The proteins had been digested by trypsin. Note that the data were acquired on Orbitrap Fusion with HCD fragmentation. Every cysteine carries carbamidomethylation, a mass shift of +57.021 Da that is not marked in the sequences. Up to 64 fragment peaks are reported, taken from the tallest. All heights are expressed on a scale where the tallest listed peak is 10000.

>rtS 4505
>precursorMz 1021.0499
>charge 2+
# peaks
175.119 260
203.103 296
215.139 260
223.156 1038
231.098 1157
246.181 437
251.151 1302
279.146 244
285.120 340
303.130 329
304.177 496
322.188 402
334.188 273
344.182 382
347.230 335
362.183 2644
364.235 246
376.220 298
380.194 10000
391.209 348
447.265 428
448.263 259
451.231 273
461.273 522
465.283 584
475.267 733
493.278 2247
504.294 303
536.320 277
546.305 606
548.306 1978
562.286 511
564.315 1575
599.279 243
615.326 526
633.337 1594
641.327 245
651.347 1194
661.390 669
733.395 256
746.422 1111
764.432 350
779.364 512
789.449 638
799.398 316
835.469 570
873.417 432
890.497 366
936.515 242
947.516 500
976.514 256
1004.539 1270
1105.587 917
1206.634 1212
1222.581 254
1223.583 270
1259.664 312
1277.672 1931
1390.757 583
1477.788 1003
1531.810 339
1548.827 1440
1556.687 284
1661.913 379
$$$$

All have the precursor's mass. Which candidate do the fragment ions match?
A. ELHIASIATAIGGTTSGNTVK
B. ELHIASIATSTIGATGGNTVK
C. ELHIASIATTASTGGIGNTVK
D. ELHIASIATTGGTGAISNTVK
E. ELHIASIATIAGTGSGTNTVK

Chosen: D (ELHIASIATTGGTGAISNTVK).

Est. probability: 99%
Peak assignments: 246.18 (y2); 347.23 (y3); 461.27 (y4); 548.31 (y5); 661.39 (y6); 789.45 (y8); 890.50 (y9); 947.52 (y10); 1004.54 (y11); 1105.59 (y12); 1206.63 (y13); 1277.67 (y14); 1390.76 (y15); 1477.79 (y16); 1548.83 (y17); 1661.91 (y18); 380.19 (b3); 493.28 (b4); 564.32 (b5); 651.35 (b6); 764.43 (b7); 835.47 (b8); 936.52 (b9); 1259.66 (y14-H2O); 1531.81 (y17-NH3); 362.18 (b3-H2O); 475.27 (b4-H2O); 546.31 (b5-H2O); 633.34 (b6-H2O); 746.42 (b7-H2O); 215.14 (a2); 465.28 (a4); 536.32 (a5); 203.10 (int(TT)); 223.16 (int(LH-CO)); 251.15 (int(LH)); 285.12 (int(SNT-H2O)); 303.13 (int(SNT)); 322.19 (int(HIA)); 364.24 (int(LHI))